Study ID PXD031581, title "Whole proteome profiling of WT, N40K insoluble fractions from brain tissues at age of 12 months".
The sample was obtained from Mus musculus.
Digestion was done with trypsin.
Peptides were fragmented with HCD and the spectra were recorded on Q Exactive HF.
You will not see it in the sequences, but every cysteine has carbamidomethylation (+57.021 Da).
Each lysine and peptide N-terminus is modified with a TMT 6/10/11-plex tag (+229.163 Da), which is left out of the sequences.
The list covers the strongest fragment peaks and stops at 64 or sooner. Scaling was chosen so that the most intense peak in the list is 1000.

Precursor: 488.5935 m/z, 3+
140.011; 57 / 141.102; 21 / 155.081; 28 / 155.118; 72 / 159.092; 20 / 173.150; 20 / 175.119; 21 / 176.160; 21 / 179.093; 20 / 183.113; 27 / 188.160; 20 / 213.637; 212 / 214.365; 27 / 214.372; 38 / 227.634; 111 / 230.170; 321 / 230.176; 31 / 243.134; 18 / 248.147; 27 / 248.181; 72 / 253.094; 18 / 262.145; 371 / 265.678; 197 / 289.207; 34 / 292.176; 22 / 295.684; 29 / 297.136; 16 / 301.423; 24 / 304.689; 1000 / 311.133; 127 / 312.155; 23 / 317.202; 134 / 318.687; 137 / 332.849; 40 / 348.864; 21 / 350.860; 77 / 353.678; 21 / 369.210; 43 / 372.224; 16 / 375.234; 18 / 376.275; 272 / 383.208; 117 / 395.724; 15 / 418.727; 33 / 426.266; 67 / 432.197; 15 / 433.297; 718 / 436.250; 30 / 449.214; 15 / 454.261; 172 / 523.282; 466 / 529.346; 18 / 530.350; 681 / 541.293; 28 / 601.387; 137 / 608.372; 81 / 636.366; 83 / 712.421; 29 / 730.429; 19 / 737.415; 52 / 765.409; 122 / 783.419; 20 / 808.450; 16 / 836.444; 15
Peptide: SHS(ph)LEAPGK 99%
Mods: phosphorylation on S3
Molecular formula: C55[13C]8H105N14[15N]2O21P
Error: -0.0 ppm
Share of listed intensity explained: 66%
Bond coverage: 8 of 8
Source protein: Disks large-associated protein 3 (Dlgap3, Q6PFD5)
Location: 183-191
Protein's organism: Mus musculus
Neutral mass: 1462.759 Da
Order not fixed by the main ion series: none
Assigned peaks:
PG internal: 155.081
b2++: 227.634
intact tag: 230.170
LE internal: 243.134
b3-H3PO4++: 262.145
y3++: 265.678
a1+: 289.207
b3++: 311.133
b1+: 317.202
b4-H3PO4++: 318.687
y1+: 376.275
b5-H3PO4++: 383.208
b6-H3PO4++: 418.727
a2+: 426.266
b5++: 432.197
y2+: 433.297
b2-H2O+: 436.250
b2+: 454.261
b3-H3PO4+: 523.282
y3+: 530.350
y4+: 601.387
b4-H3PO4+: 636.366
y5-H2O+: 712.421
y5+: 730.429
b5-H3PO4+: 765.409
b6-H3PO4+: 836.444